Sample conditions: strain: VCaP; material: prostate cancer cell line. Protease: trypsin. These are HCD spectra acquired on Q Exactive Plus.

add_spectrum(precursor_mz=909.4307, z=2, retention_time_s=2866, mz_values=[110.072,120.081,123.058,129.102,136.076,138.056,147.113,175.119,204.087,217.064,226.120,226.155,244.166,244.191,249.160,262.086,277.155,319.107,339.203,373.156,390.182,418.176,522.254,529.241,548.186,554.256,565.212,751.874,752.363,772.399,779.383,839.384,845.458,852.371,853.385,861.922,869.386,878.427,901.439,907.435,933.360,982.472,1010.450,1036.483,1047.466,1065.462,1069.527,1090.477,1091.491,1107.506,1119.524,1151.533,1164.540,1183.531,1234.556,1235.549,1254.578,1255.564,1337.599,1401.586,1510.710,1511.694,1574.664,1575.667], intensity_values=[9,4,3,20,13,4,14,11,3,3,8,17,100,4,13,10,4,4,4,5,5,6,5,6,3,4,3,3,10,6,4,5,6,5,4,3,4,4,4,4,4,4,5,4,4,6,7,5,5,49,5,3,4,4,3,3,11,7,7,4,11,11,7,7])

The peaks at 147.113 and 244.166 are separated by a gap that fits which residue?
That is a gap of 97.053, so it matches proline (P) (residue mass 97.053).

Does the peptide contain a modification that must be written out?
Yes, the peptide is modified: oxidation on M3.

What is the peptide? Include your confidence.
YLM[Oxidation]DEGAHLHIYDPK - very strong

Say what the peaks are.
| m/z | ion |
|---|---|
| 244.166 | y2 |
| 129.102 | y1-H2O |
| 226.155 | y2-H2O |
| 147.113 | y1 |
| 136.076 | Y immonium |
| 249.160 | a2 |
| 110.072 | H immonium |
| 1575.667 | b13 M+1 |
| 1574.664 | b13 |
| 772.399 | y6 |
| 529.241 | int. HIYD |
| 522.254 | y4 |
| 1119.524 | b10-CH4SO |
| 1183.531 | b10 |
| 277.155 | b2 |
| 933.360 | b8 |